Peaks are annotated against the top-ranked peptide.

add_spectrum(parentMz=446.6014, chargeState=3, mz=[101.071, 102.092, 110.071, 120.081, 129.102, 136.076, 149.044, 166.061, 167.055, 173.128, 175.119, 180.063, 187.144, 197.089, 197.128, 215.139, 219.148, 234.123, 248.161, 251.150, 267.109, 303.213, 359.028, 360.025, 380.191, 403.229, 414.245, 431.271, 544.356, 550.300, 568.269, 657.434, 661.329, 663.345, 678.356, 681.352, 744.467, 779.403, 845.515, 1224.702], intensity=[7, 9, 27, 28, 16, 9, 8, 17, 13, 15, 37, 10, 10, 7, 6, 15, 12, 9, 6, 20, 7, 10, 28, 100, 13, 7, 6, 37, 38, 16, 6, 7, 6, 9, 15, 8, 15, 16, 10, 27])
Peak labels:
m/z 175.12: y1
m/z 303.21: y2
m/z 431.27: y3
m/z 544.36: y4
m/z 657.43: y5
m/z 744.47: y6
m/z 845.52: y7
m/z 1224.70: y10
m/z 251.15: b2
m/z 380.19: b3
m/z 681.35: b6
m/z 414.25: y3-NH3
m/z 663.35: b6-H2O
m/z 187.14: internal-LT-CO
m/z 197.13: internal-LT-H2O
m/z 215.14: internal-LT
m/z 267.11: internal-HE
m/z 101.07: imm Q
m/z 110.07: imm H
Candidate: IHELTSLIQKR (almost certain, 99%)
Precursor error: -0.2 ppm
Backbone bonds with an ion: 10 of 10
Protein match: Small ribosomal subunit protein uS3 (DASC09_042380, A0AAV5QRY9)
Position in protein: 66-76

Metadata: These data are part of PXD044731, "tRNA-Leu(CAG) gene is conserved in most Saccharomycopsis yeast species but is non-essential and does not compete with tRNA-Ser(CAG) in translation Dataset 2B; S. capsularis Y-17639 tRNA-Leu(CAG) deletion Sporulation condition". The sample was prepared from Saccharomycopsis capsularis. Conditions of this sample: strain: NRRL Y-17639; genotype: tRNA-Leu(CAG) deletion; material: cells; treatment: sporulation condition; medium: YM agar; time: 24 days at 25 °C. Digestion was done with trypsin. Mass spectrometer used: Q Exactive. Peaks come from MaxQuant's processed lists, in which most multiply charged fragments are given as 1+.